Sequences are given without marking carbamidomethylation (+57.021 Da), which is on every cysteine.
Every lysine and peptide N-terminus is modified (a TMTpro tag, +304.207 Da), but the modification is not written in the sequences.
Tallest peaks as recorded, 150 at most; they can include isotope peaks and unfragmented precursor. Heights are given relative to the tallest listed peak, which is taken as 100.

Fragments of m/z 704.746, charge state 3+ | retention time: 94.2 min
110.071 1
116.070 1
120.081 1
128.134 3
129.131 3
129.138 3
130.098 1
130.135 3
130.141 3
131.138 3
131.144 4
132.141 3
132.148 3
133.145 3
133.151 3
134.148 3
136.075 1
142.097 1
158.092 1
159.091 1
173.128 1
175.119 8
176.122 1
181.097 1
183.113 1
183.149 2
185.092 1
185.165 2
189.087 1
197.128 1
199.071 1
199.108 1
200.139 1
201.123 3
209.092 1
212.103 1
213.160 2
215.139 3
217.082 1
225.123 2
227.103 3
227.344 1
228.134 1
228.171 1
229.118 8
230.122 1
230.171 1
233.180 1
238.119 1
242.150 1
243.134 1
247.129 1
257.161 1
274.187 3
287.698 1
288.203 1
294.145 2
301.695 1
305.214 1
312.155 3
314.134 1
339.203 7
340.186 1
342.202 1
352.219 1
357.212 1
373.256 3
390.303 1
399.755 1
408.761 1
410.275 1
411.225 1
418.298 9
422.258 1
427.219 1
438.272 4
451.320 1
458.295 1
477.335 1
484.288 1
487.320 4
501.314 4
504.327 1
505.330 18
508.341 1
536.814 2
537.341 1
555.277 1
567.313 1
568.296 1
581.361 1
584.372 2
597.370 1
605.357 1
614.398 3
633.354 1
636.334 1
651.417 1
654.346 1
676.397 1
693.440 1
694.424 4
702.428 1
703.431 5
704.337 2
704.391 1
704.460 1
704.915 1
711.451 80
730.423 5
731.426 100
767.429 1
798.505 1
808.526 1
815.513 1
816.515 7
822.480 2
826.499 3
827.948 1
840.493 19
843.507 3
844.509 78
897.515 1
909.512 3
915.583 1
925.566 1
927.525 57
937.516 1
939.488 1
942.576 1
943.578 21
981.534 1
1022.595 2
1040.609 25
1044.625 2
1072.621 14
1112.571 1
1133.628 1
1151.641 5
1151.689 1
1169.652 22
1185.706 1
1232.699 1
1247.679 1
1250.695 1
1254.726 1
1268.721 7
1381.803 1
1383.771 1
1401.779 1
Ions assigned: y1 175.119 | y2 274.187 | y3 373.256 | y4 501.314 | y5 614.398 | y6 711.451 | y7 840.493 | y8 927.525 | y9 1040.609 | y10 1169.652 | y11 1268.721 | y12 1381.803 | b1 418.298 | b2 505.330 | b4 731.426 | b5 844.509 | b6 943.578 | b7 1072.621 | b8 1185.706 | b10 1401.779 | y1-NH3 158.092 | y2-NH3 257.161 | y4-NH3 484.288 | y5-NH3 597.370 | y6-NH3 694.424 | y7-H2O 822.480 | y8-H2O 909.512 | y9-H2O 1022.595 | y10-H2O 1151.641 | b2-H2O 487.320 | b3-H2O 584.372 | b5-H2O 826.499 | b6-H2O 925.566 | b9-H2O 1254.726 | b10-H2O 1383.771 | a1 390.303 | a2 477.335 | a4 703.431 | a5 816.515 | a6 915.583 | a7 1044.625 | int. LS-CO 173.128 | int. LS-H2O 183.113 | int. SP 185.092 | int. IV-CO 185.165 | int. SE-CO 189.087 | int. SE-H2O 199.071 | int. PE-CO 199.108 | int. QV-CO 200.139 | int. LS 201.123 | int. PE-H2O 209.092 | int. IV 213.160 | int. EI-CO 215.139 | int. SE 217.082 | int. EI-H2O 225.123 | int. PE 227.103 | int. QV 228.134 | int. VE 229.118 | int. LQ 242.150 | int. EI 243.134 | int. SPE 314.134 | int. PLQ 339.203 | int. PEI 340.186 | int. EIV 342.202 | int. SPEI 427.219 | int. PLQV 438.272 | int. PLQVV 537.341 | int. PEIVE 568.296 | intact tag 305.214 | reporter 128.134 | reporter 129.131 | reporter 129.138 | reporter 130.135 | reporter 130.141 | reporter 131.138 | reporter 131.144 | reporter 132.141 | reporter 132.148 | reporter 133.145 | reporter 133.151 | reporter 134.148 | y1+i 176.122 | int. VE+i 230.122
Putative IDs:
  LSPEIVELSEPLQVVR (99%)
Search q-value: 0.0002
Neutral mass: 2111.216 Da

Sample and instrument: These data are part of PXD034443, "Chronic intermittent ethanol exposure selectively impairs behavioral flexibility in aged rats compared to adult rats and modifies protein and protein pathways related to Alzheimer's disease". Source organism: Rattus norvegicus. Recorded for this sample: material: hippocampus; time: aged (70 weeks old at start); tmt mix: ethanol gavage and water gavage rats; fraction: 1. Cleaved with trypsin. Spectra from Q Exactive HF.